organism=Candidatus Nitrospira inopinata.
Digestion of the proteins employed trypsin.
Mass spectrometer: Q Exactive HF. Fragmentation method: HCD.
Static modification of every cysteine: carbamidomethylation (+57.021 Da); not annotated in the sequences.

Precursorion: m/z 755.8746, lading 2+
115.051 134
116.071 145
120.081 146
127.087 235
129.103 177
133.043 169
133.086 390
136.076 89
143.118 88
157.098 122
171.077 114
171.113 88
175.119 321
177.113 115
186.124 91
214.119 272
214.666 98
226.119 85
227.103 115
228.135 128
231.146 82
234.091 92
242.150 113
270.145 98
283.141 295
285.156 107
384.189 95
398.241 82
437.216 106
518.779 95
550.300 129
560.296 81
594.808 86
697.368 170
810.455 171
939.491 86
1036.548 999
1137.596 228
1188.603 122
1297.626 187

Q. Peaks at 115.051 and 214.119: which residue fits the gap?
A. Spacing 99.068 -> valine (V), residue mass 99.068.

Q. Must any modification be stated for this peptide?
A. Yes, the following: carbamylation on the N-terminus.

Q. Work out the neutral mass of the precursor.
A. 1509.735 Da [(m/z − 1.00728) × 2].

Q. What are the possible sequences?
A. [Carbamyl]-AVCTPELFLFDR
ID confidence: fairly confident

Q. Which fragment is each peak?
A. [(115.051, "b1"), (120.081, "immonium F"), (133.043, "immonium C(cam)"), (175.119, "y1"), (186.124, "a2"), (214.119, "b2"), (227.103, "int. PE"), (437.216, "y3"), (518.779, "y8++"), (550.300, "y4"), (560.296, "y9-H2O++"), (697.368, "y5"), (810.455, "y6"), (939.491, "y7"), (1036.548, "y8"), (1137.596, "y9"), (1297.626, "y10")]

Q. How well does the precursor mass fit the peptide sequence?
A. The deviation from the calculated m/z of 755.8716 is +4.0 ppm.

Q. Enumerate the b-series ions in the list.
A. b1 and b2.

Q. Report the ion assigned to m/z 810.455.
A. The identity of the m/z 810.455 peak is y6: the last 6 residues (LFLFDR), charge 1+.

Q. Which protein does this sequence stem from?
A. Thioredoxin domain-containing protein (NITINOP_3318, A0A0S4L2K8), residues 118 to 129.